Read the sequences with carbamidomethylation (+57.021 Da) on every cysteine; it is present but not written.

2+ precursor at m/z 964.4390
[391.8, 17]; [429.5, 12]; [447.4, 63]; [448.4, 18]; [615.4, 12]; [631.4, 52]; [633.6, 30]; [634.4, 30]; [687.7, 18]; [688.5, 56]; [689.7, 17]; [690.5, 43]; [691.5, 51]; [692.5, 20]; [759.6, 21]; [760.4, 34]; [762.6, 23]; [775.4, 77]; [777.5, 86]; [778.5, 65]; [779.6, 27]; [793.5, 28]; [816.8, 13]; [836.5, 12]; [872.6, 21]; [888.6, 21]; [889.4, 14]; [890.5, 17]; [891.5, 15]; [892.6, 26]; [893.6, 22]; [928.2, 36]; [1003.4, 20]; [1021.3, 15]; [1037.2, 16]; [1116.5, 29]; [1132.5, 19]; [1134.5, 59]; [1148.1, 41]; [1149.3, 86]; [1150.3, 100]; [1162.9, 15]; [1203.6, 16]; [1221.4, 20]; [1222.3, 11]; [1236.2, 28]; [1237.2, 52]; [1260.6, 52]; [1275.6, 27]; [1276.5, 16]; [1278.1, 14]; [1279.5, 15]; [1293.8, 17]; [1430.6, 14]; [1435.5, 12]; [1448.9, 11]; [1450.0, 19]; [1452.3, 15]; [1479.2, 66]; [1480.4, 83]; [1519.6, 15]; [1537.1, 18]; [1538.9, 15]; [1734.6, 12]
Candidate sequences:
1. FQPVYEQ(deam)SGLSHDYEK, weak
2. FQ(deam)PVYEQSGLSHDYEK, very weak
The fragments leave the site open.
Precursor neutral mass: 1926.863 Da
Labelled peaks, assuming the first:
691.5,y5
1037.2,b9
1150.3,b10
1275.6,y11-18
1132.5,b10-18
692.5,y5 M+1
1276.5,y11-18 M+1

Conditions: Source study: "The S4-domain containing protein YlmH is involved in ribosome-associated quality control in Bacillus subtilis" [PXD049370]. Origin (species): Bacillus subtilis subsp. subtilis str. 168. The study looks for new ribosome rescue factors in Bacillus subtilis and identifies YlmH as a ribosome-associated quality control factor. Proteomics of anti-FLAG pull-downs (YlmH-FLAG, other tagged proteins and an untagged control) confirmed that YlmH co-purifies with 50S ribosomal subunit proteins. Experimental condition: strain: 168; material: cells; medium: LB; extract: anti-FLAG affinity pull-down, in-gel tryptic digest. The enzyme used for digestion was trypsin. Spectra were acquired on Q Exactive Plus. Fragments were measured at unit resolution, so match them within 0.5 m/z.